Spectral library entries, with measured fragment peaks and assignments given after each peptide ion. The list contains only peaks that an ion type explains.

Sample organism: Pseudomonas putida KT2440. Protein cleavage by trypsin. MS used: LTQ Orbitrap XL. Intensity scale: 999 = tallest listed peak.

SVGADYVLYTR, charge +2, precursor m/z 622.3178
86.097: 509 "L/I immonium"
136.075: 136 "Y immonium"
159.112: 999 "a2"
175.118: 167 "y1"
187.107: 224 "b2"
244.129: 151 "b3"
439.229: 52 "y3"
552.316: 148 "y4"
651.380: 67 "y5"
929.469: 141 "y7"
1057.526: 618 "y9"
Match confidence: near certain, 99%